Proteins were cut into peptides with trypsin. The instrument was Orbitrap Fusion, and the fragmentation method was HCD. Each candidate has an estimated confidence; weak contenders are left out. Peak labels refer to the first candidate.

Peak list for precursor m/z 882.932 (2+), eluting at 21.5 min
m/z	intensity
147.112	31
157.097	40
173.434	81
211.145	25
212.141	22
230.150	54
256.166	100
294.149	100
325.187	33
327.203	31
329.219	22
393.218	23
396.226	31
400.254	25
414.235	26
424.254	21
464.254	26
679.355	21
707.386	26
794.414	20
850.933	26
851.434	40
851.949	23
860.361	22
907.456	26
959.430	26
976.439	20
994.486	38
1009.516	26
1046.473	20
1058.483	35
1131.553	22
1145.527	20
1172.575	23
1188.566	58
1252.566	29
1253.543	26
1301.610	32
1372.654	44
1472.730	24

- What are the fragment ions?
  y1 = 147.11, y2 = 294.15, y3 = 393.22, y4 = 464.25, y10 = 1058.48, y12 = 1252.57, b2 = 157.10, b3 = 256.17, b4 = 327.20, b5 = 414.24, b8 = 707.39, b9 = 794.41, b10 = 851.43, b12 = 1009.52, b13 = 1172.58, b14 = 1301.61, b15 = 1372.65, y2-CH4SO = 230.15, y3-CH4SO = 329.22, y4-CH4SO = 400.25, y9-CH4SO = 907.46, y10-CH4SO = 994.49, y12-CH4SO = 1188.57, b5-H2O = 396.23, parent-CH4SO++ = 850.93

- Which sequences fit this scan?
  GVVASVGHSGASYEAVM(ox)K, high